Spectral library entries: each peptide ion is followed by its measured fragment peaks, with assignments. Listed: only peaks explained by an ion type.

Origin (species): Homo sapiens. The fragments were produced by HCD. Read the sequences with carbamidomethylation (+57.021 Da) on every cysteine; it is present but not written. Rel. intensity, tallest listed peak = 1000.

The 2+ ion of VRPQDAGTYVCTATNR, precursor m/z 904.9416
<pre>
(136.08;52) immonium Y,
(175.12;405) y1,
(198.12;55) internal-PQ-CO,
(226.12;189) internal-PQ,
(239.15;1000) b2-NH3,
(256.18;562) b2,
(272.14;164) y2-NH3,
(289.16;62) y2,
(341.15;235) internal-PQD,
(373.18;134) y3-NH3,
(390.21;82) y3,
(412.18;91) internal-PQDA,
(461.25;59) y4,
(481.29;64) b4,
(544.28;71) b10++,
(562.30;70) y5,
(596.31;838) b5,
(722.32;163) y6,
(768.84;78) y14-NH3++,
(777.35;242) y14++,
(821.39;98) y7,
(825.42;59) b8,
(846.89;130) y15-NH3++,
(855.40;85) y15++,
(895.93;169) p-H2O++,
(896.43;426) p-NH3++,
(960.48;50) a9,
(984.46;110) y8,
(988.49;155) b9,
(1059.56;102) a10,
(1085.49;66) y9,
(1087.55;244) b10,
(1142.53;290) y10,
(1213.56;980) y11,
(1328.59;282) y12,
(1348.62;97) b12,
(1439.60;50) y13-NH3,
(1520.70;57) b14,
(1536.67;56) y14-NH3,
(1553.70;794) y14
</pre>
Estimated confidence: very strong, 99%

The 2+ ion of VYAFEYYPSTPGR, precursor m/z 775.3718
<pre>
(120.08;442) immonium F,
(136.08;746) immonium Y,
(175.12;245) y1,
(191.12;119) internal-AF-CO,
(219.11;148) internal-AF,
(235.11;86) internal-YA,
(235.14;649) a2,
(249.12;51) internal-FE-CO,
(263.14;609) b2,
(277.12;153) internal-FE,
(312.17;142) y3-NH3,
(329.19;213) y3,
(334.18;329) b3,
(348.16;128) internal-AFE,
(382.18;61) internal-YAF,
(511.22;104) internal-YAFE,
(517.27;63) y5,
(597.30;54) y6-NH3,
(614.33;1000) y6,
(777.39;468) y7,
(940.46;525) y8,
(1069.50;424) y9,
(1216.56;290) y10,
(1287.61;320) y11
</pre>
Estimated confidence: very strong, 99%

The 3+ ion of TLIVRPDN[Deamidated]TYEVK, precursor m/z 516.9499
<pre>
(129.10;288) y1-H2O,
(130.09;81) y1-NH3,
(136.08;90) immonium Y,
(147.11;152) y1,
(187.14;1000) a2,
(201.12;340) internal-EV-CO,
(215.14;325) b2,
(229.12;99) internal-EV,
(246.18;203) y2,
(357.21;34) y3-H2O,
(369.26;41) internal-IVR,
(561.77;43) y9++,
(611.31;251) y10++,
(639.33;91) y5,
(667.85;765) y11++,
(724.39;81) y12++,
(754.36;41) y6,
(966.43;50) y8
</pre>
Estimated confidence: strong, 90%